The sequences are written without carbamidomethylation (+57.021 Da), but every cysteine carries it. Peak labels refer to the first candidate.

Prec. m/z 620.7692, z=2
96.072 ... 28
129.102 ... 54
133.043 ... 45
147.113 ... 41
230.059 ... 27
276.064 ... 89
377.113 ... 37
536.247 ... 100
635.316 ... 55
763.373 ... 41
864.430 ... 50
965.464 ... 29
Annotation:
147.113 y1 +K
536.247 y4 +CQT
635.316 y5 +V
763.373 y6 +Q
864.430 y7 +T
965.464 y8 +T
276.064 b2 +CD
377.113 b3 +T
129.102 y1-H2O
133.043 a1
Peptide matches:
1. CDTTQVCQTK, almost certain, 99%
PTMs: only the fixed ones
Error: +1.2 ppm
Explained intensity: 91%
Bonds covered: 6 of 9
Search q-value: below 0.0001
From protein: Choline transporter-like protein (A0A7M7LJ67)

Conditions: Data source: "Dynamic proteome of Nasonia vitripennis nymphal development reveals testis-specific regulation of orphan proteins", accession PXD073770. Derived from Nasonia vitripennis. Proteins were digested with trypsin. Mass spectrometer: Q Exactive HF.